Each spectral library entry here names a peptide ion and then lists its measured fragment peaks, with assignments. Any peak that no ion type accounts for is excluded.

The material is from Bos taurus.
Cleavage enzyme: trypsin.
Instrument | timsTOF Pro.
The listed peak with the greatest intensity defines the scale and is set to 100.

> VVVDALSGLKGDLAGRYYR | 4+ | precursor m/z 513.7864
286.1396 | 3 = int VDA
314.1739 | 2 = int VVD
449.7506 | 16 = y7++
485.9351 | 4 = y13+++
523.6212 | 2 = y14+++
599.8174 | 10 = y10++
651.6940 | 4 = y18+++
684.8718 | 13 = y12++
685.3763 | 14 = y12++ isotope
775.9194 | 3 = y14-H2O++
784.9269 | 13 = y14++
1438.7446 | 17 = y13-NH3
1455.7728 | 79 = y13
1639.8915 | 52 = y15
1754.9224 | 40 = y16
1853.9907 | 100 = y17
Certainty: very strong, 99%

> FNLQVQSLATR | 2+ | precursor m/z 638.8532
242.1515 | 9 = int LQ
262.1204 | 23 = b2
330.1776 | 7 = y3-NH3
347.2054 | 10 = y3
375.2021 | 18 = b3
451.7569 | 10 = y8++
460.2837 | 5 = y4
486.2335 | 5 = b4-NH3
503.2626 | 39 = b4
508.2988 | 22 = y9++
547.3212 | 32 = y5
602.3308 | 10 = b5
630.3419 | 18 = precursor-NH3++
675.3811 | 100 = y6
774.4458 | 82 = y7
817.4280 | 10 = b7
902.5005 | 65 = y8
1015.5862 | 18 = y9
Certainty: very strong, 99%

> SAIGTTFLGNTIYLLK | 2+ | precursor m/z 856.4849
254.1455 | 12 = b3-H2O
329.1781 | 34 = b4
373.2826 | 17 = y3
412.2164 | 12 = b5-H2O
430.2341 | 13 = b5
513.2666 | 20 = b6-H2O
536.3450 | 19 = y4
591.3508 | 12 = y10++
633.3505 | 12 = y11-NH3++
641.8621 | 9 = y11++
660.3327 | 45 = b7-H2O
678.3391 | 18 = b7
712.3995 | 13 = y13-NH3++
720.8995 | 25 = y13++
768.4421 | 34 = y14-H2O++
773.4167 | 12 = b8-H2O
777.4469 | 38 = y14++
847.4721 | 23 = precursor-H2O++
847.4960 | 13 = y7-NH3
847.9800 | 44 = precursor-NH3++
864.5284 | 11 = y7
921.5389 | 100 = y8
1034.6184 | 36 = y9
1176.6396 | 8 = b12
1181.6915 | 39 = y10
1440.8094 | 19 = y13
Certainty: very strong, 99%

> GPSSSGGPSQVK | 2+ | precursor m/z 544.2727
242.1104 | 1 = b3
311.1376 | 2 = b4-H2O
398.1687 | 2 = b5-H2O
416.1716 | 1 = b5
512.2087 | 1 = b7-H2O
515.7634 | 9 = y11++
558.3219 | 2 = y5
615.3412 | 4 = y6
672.3651 | 10 = y7
759.3992 | 18 = y8
842.3633 | 2 = b10
846.4298 | 9 = y9
915.4465 | 1 = y10-H2O
933.4655 | 10 = y10
941.4364 | 1 = b11
1087.5366 | 100 = precursor
Certainty: very strong, 99%